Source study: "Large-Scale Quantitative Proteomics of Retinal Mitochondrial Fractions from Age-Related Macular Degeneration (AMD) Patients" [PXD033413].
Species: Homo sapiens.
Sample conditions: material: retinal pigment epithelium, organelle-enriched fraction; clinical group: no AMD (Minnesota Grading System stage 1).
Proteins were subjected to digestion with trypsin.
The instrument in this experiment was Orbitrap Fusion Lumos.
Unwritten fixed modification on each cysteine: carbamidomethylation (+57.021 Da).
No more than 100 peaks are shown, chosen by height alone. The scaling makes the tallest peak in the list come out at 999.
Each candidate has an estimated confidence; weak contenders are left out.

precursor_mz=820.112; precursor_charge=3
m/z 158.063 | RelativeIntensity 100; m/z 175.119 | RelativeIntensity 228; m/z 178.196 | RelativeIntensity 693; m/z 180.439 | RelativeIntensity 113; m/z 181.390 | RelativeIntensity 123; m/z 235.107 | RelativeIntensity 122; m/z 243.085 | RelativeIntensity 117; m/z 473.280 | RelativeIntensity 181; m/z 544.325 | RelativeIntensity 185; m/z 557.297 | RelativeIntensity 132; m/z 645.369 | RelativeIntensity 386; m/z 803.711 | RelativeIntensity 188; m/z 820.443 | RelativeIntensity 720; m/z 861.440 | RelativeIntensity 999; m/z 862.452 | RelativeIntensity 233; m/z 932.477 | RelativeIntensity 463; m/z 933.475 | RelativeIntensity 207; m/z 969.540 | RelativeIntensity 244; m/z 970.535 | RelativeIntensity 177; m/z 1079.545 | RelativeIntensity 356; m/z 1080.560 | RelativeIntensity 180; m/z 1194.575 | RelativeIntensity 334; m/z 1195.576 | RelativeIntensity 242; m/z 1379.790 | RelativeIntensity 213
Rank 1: GLVGTVTKPVAGALDFASETAQAVR (prob. 0.90)
Modifications: none; Chemical formula: C108H180N30O35; Backbone bonds with an ion: 8 of 24; Organism: Homo sapiens
Peak identities: y1 = 175.119; y4 = 473.280; y5 = 544.325; y6 = 645.369; y8 = 861.440; y9 = 932.477; y9 iso1 = 933.475; y10 = 1079.545; y11 = 1194.575; y11 iso1 = 1195.576; b15 = 1379.790